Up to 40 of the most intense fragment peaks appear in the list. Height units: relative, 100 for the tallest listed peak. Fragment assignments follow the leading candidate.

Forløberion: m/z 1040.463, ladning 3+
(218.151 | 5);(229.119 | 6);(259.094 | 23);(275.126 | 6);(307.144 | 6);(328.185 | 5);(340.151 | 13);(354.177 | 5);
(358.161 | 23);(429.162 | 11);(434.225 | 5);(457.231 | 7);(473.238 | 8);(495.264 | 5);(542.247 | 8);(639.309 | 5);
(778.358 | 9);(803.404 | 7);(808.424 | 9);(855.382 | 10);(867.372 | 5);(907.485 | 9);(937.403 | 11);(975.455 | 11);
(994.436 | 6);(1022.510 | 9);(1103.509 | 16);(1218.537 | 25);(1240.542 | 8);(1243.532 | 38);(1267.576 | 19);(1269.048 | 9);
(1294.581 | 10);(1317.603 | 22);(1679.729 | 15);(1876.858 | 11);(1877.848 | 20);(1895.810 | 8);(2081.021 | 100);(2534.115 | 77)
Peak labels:
218.151 → y2 +AK
434.225 → y4 +TD
275.126 → y5²⁺ +D
778.358 → y8 +ASA
994.436 → y10 +TD
1294.581 → y13 +GKD
1679.729 → y18
1895.810 → y20 +TD
2534.115 → y27
1267.576 → y27²⁺
259.094 → b2 +EE
358.161 → b3 +V
457.231 → b4 +V
340.151 → b3-H2O
328.185 → int EVV
354.177 → int PGAQ
Shortlist:
1) EEVVEPGAQDAVTDGAAADGKDTDASADTDAK	probable, 90%
Molecular formula: C125H199N35O58; Theoretical neutral mass: 3118.3698 Da; Bonds covered: 12 of 31; Source protein: Phosphatidylglycerol--prolipoprotein diacylglyceryl transferase (lgt, A0ABY3Z8F6); Residues: 266-297; Protein's organism: Streptomyces rimosus; Order not fixed by the main ion series: P6-V12, T13-D14, G15-D19, G20-D22, T23-D24, A25-A27, T29-D30, A31-K32

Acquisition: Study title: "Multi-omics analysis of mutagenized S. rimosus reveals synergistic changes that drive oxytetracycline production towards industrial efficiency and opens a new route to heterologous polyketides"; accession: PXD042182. Sampled organism(s): Streptomyces rimosus subsp. rimosus. Experimental condition: material: cells. The protein sample was treated with trypsin for digestion. Spectra from Q Exactive HF. Where isotope peaks gave a fragment's charge, it was converted to its singly charged m/z.